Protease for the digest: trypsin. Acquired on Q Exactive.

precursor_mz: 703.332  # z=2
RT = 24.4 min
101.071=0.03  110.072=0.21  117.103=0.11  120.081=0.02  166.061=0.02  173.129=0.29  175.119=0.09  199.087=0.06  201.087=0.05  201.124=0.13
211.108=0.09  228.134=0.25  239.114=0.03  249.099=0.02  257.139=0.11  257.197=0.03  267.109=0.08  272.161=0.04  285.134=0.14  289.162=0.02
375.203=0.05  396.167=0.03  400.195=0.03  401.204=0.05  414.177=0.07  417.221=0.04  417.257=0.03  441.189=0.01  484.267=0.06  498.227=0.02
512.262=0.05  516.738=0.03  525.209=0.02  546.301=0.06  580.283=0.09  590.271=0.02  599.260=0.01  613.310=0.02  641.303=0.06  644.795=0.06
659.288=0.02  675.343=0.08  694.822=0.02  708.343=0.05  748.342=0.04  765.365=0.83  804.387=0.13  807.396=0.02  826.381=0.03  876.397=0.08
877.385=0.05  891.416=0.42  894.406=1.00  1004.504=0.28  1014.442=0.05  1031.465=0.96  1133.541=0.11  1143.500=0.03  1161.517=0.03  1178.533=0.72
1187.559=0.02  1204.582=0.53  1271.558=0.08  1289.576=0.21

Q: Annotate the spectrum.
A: 101.071: imm. Q, 110.072: imm. H, 120.081: imm. F, 175.119: y_1, 211.108: b_2-17, 228.134: b_2, 239.114: internal HE-28, 249.099: internal HE-18, 257.139: internal FH-28, 267.109: internal HE, 285.134: internal FH, 375.203: b_3, 396.167: internal FHE-18, 400.195: y_3-17, 414.177: internal FHE, 417.221: y_3, 484.267: a_4, 512.262: b_4, 580.283: y_4, 613.310: a_5, 641.303: b_5, 644.795: y_10-18^2+, 694.822: precursor-17^2+, 708.343: y_5, 748.342: y_6-17, 765.365: y_6, 826.381: b_7, 876.397: y_7-18, 877.385: y_7-17, 894.406: y_7, 1014.442: y_8-17, 1031.465: y_8, 1161.517: y_9-17, 1178.533: y_9, 1289.576: y_10-17

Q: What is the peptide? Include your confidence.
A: VQFHEGQYNQR - 99%
Further peaks fit a co-eluting peptide: TVAELSEEEKNR/2 at m/z 702.85, with 201.124: b_2, 272.161: b_3, 289.162: y_2, 401.204: b_4, 417.257: y_3, 546.301: y_4, 675.343: y_5, 804.387: y_6, 891.416: y_7, 1004.504: y_8, 1133.541: y_9, 1204.582: y_10